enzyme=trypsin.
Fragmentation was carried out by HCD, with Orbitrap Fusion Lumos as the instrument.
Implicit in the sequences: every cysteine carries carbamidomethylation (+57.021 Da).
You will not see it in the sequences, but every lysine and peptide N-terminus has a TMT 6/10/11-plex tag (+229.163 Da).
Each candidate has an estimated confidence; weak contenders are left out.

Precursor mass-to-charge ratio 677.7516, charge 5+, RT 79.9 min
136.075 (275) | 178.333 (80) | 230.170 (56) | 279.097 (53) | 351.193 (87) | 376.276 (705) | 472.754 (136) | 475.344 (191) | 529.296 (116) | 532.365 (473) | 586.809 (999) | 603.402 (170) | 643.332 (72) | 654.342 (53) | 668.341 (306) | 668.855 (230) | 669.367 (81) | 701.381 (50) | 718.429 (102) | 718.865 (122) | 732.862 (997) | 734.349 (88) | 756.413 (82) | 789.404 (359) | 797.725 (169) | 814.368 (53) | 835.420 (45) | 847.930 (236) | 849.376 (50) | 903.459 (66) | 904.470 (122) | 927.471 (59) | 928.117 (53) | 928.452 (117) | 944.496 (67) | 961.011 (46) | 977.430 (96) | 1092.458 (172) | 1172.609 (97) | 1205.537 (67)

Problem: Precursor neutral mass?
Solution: With 1.00728 as the proton mass, (m/z − 1.00728) × 5 = 3383.722 Da.

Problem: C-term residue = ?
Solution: Lysine, i.e. K.

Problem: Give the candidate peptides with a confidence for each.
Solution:
* RAEDGSVIDYELIDQDARDLYDAGVK: firm

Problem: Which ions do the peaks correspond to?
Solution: 136.075: imm. Y | 230.170: intact tag | 279.097: internal DY | 351.193: b4^2 | 376.276: y1 | 472.754: b7^2 | 475.344: y2 | 529.296: b8^2 | 532.365: y3 | 586.809: b9^2 | 603.402: y4 | 668.341: b10^2 | 701.381: b4 | 718.429: y5 | 732.862: b11^2 | 789.404: b12^2 | 797.725: b19^3 | 835.420: b20^3 | 847.930: y13^2 | 903.459: b14^2 | 904.470: y14^2 | 927.471: b7-NH3 | 928.117: b22^3 | 928.452: b22^3 M+1 | 944.496: b7 | 961.011: y15^2 | 1172.609: b9

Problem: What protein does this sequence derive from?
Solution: Annexin A2 (ANXA2, P07355), residues 179 to 204.

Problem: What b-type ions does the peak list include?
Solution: b4, b7, b8, b9, b10, b11, b12, b14, b19, b20 and b22.